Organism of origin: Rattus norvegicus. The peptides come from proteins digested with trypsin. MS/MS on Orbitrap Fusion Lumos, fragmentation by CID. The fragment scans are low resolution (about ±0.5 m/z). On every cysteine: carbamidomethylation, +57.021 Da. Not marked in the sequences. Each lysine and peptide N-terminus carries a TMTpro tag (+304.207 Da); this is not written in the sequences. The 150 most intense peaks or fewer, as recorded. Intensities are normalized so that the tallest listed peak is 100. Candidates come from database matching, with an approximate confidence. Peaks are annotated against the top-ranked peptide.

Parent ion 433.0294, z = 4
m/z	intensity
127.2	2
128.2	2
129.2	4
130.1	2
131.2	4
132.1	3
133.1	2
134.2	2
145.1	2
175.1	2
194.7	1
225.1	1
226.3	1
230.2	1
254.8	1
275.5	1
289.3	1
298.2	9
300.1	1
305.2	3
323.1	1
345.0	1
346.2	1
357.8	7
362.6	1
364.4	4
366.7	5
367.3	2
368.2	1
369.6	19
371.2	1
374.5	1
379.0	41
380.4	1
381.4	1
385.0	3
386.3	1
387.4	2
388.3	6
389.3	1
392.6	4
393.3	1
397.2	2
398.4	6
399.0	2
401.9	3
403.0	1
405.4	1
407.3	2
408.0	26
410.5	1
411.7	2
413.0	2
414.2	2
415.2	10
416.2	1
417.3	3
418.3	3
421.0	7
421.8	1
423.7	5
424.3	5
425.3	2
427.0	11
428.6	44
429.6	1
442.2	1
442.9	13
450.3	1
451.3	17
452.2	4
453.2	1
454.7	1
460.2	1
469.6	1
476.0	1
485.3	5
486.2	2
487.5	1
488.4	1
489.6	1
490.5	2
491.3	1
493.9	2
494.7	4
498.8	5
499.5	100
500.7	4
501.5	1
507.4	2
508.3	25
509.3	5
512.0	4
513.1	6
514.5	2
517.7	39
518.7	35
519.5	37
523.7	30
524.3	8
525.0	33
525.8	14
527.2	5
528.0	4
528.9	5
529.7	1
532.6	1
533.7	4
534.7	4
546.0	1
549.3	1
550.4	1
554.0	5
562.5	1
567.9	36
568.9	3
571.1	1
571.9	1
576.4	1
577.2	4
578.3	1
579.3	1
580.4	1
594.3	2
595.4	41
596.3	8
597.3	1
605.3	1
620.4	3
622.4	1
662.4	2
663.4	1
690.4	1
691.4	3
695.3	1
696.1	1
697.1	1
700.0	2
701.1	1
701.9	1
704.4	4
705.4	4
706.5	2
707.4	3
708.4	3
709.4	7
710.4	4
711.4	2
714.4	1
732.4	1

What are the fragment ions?
y3^2: 298.2
b1^2: 369.6
b4^3: 379.0
b5^3: 408.0
b6^3: 427.0
precursor-18^4: 428.6
b2^2: 442.9
y1: 451.3
y1 isotope: 452.2
b3^2: 499.5
y2: 508.3
y2 isotope: 509.3
b4^2: 567.9
y3: 595.4
y3 isotope: 596.3

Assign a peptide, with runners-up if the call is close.
KFLHSGK
Reliability: very strong

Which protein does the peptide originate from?
Intersectin-1 (Itsn1, Q9WVE9), residues 1454 to 1460.

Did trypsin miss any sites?
The count is 1, after K1.

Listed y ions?
y1, y2 and y3.

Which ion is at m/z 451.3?
The peak at m/z 451.3 is y1: the last residue (K), charge 1+.